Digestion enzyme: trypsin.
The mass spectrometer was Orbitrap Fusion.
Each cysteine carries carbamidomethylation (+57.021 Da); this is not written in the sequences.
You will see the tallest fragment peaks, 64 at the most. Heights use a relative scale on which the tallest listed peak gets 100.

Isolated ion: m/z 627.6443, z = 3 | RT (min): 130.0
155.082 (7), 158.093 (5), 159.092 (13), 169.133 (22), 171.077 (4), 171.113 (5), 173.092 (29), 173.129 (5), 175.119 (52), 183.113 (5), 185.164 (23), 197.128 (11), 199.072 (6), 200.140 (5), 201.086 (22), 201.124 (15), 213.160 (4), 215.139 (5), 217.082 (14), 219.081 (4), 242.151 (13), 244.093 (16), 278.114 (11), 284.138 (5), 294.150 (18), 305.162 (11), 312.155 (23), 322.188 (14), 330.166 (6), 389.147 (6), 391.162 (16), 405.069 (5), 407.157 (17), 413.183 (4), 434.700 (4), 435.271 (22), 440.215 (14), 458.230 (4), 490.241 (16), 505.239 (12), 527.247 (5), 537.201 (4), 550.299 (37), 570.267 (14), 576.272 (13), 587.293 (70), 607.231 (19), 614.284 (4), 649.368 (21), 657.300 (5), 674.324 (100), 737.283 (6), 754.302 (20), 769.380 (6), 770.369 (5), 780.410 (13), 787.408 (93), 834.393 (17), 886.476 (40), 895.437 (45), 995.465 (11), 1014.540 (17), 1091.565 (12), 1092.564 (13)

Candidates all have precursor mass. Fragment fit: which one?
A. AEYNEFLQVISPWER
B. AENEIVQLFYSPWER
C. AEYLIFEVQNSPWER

A
Counting the matched b and y ions gives 11 for A, 6 for B and 6 for C.

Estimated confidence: 0.99
Labelled peaks:
y1 +R: 175.119
y3 +WE: 490.241
y4 +P: 587.293
y4^2: 294.150
y5 +S: 674.324
y6 +I: 787.408
y7 +V: 886.476
y8 +Q: 1014.540
b2 +AE: 201.086
b5 +YNE: 607.231
b6 +F: 754.302
y1-NH3: 158.093
y4-NH3: 570.267
y5-NH3: 657.300
b6-NH3: 737.283
a2: 173.092
int IS-CO: 173.129
int IS-H2O: 183.113
int VI-CO: 185.164
int IS: 201.124
int VI: 213.160
int NE: 244.093
int YN: 278.114
int PW: 284.138
int EYN-H2O: 389.147
int NEF: 391.162
int EYN: 407.157
int PWE: 413.183
immonium W: 159.092
Apparently also in the isolation window: AGLSEISEPVDMVDIFR, charge 3, m/z 626.65; its peaks: b3 242.151, y2 322.188, y3 435.271, y4 550.299, y5 649.368, y6 780.410, y7 895.437